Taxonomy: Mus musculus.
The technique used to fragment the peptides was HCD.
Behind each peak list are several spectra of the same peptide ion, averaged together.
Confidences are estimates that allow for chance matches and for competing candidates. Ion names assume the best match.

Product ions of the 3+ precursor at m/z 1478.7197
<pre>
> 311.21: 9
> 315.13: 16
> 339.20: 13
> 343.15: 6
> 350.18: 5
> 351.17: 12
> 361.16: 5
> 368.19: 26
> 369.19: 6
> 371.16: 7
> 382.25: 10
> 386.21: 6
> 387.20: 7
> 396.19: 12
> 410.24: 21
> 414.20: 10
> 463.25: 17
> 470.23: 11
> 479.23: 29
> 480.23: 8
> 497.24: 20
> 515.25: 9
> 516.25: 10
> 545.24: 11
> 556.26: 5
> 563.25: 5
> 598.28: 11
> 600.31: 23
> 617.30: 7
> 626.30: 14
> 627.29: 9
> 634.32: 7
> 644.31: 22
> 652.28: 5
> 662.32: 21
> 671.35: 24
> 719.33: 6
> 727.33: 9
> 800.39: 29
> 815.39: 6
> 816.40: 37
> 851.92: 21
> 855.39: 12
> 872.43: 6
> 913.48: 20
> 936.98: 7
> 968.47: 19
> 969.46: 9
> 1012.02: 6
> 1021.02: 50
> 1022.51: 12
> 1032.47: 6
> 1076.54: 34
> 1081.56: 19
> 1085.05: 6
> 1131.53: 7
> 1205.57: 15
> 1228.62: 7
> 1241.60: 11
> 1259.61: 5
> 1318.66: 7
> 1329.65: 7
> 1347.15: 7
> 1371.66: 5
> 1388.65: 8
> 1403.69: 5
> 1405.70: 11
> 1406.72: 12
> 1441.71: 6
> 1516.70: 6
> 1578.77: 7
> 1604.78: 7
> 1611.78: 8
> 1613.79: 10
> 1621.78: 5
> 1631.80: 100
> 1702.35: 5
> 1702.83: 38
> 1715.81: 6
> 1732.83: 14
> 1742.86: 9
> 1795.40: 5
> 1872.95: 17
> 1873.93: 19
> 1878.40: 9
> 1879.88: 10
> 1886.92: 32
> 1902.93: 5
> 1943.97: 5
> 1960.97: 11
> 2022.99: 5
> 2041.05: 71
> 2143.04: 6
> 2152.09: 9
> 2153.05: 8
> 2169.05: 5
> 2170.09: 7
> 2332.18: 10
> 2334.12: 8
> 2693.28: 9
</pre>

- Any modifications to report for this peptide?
  Yes. Modification list: carbamidomethylation on C17.

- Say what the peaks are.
  463.25 is y5, 600.31 is y6 +H, 671.35 is y7 +A, 800.39 is y8 +E, 913.48 is y9 +I, 1076.54 is y10 +Y, 1205.57 is y11 +E, 1318.66 is y12 +L, 1405.70 is y13 +S, 1631.80 is y15 +PE, 816.40 is y15^2, 1702.83 is y16 +A, 851.92 is y16^2, 1872.95 is y18 +GL, 936.98 is y18^2, 1943.97 is y19 +A, 2041.05 is y20 +P, 1021.02 is y20^2, 2169.05 is y21 +Q, 1085.05 is y21^2, 2332.18 is y22 +Y, 1886.92 is y35^2, 2153.05 is y40^2, 315.13 is b3 +EQG, 414.20 is b4 +V, 515.25 is b5 +T, 662.32 is b6 +F, 1032.47 is b10, 1131.53 is b11 +V, 1259.61 is b12 +Q, 1388.65 is b13 +E, 1516.70 is b14 +Q, 1742.86 is b16 +LI, 1902.93 is b17 +C(cam), 1613.79 is y15-18, 2022.99 is y20-18, 1012.02 is y20-18^2, 2152.09 is y21-17, 1878.40 is y35-17^2, 396.19 is b4-18, 497.24 is b5-18, 644.31 is b6-18, 1241.60 is b12-18, 1611.78 is b15-18, 386.21 is a4, 634.32 is a6, 339.20 is internal PAGL, 343.15 is internal IC(cam)S-18, 361.16 is internal IC(cam)S, 371.16 is internal PSGE, 387.20 is internal LIC(cam), 410.24 is internal PAGLA, 470.23 is internal PSGEV, 556.26 is internal PESLE, 598.28 is internal PSGEVQ, 719.33 is internal PESLEY, 1406.72 is y13+i, 1873.93 is y18+i, 2170.09 is y21+i

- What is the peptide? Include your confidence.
  EQGVTFPSGEVQEQLIC(cam)SLYQPAGLAPESLEYIEAHGTGTK
Conf.: 0.99
Runners-up: nothing close

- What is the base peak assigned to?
  m/z 1631.80 is labelled y15, which refers to the last 15 residues (PESLEYIEAHGTGTK), charge 1+.

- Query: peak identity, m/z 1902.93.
  m/z 1902.93 is due to b17, that is, the first 17 residues (EQGVTFPSGEVQEQLIC), charge 1+.

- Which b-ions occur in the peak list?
  b3, b4, b5, b6, b10, b11, b12, b13, b14, b16 and b17.